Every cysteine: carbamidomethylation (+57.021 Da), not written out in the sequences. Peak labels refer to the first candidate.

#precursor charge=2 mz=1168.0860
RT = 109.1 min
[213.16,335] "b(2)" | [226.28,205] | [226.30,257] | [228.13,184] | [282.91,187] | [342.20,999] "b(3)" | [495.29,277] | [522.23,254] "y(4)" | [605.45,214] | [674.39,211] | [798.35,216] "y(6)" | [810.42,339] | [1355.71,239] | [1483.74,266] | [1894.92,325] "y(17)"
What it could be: {"LVEVPWEGATTVAALFEQSCK": "90%"}
Modified residues: only the fixed ones; Calculated mass: 2334.1566 Da; Mass error: +0.4 ppm; Share of listed intensity explained: 47%; Protein match: AMP-dependent synthetase/ligase domain-containing protein (LOC101264646, A0A3Q7HCX0); Position in protein: 81-101; Species: Solanum lycopersicum

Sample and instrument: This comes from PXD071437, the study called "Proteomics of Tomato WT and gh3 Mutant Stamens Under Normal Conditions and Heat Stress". Sample organism: Solanum lycopersicum. The protease here was trypsin. The mass spectrometer was Q Exactive.